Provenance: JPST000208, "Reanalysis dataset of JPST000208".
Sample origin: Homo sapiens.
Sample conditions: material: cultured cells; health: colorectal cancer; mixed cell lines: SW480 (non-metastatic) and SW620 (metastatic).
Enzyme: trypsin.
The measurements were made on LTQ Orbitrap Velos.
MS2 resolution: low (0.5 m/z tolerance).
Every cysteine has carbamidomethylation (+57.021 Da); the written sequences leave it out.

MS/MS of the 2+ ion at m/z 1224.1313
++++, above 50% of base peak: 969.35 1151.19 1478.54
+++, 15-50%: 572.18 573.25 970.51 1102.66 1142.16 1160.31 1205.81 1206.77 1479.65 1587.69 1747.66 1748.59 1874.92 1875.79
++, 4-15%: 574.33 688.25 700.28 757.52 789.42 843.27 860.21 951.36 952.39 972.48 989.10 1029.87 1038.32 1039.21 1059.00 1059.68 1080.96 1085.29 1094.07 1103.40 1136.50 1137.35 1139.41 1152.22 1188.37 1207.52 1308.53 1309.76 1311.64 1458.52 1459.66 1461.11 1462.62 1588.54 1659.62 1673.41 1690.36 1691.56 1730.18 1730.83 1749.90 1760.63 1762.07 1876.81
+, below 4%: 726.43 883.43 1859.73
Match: GADKTVKGPDGLTAFEATDNQAIK (0.99)
Formula: C105H171N29O38
Calculated monoisotopic mass: 2446.2340 Da
Matched intensity: 73%
Bonds covered: 14 of 23
Protein: Myotrophin (MTPN, P58546)
Species: Homo sapiens
Neutral mass: 2446.248 Da
Order not shown by the fragments: G1-A2, T5-V6, G8-D10, G11-L12, N20-K24
Peaks accounted for:
572.18 b6+
573.25 y5+
574.33 y5+ M+1
688.25 y6+
700.28 b7+
789.42 y7+
843.27 y8-NH3+
860.21 y8+
951.36 b10-H2O+
969.35 b10+
970.51 b10+ M+1
972.48 y9-NH3+
1038.32 y20++
1102.66 y21++
1136.50 y10+
1139.41 b12+
1151.19 b23++ or y22-H2O++
1160.31 y22++
1207.52 y11+
1308.53 y12+
1311.64 b14+
1458.52 b15+
1459.66 b15+ M+1
1478.54 y14+
1479.65 y14+ M+1
1587.69 b16+
1588.54 b16+ M+1
1730.83 y17-NH3+
1747.66 y17+
1748.59 y17+ M+1
1874.92 b19+
1875.79 y18+
1876.81 y18+ M+1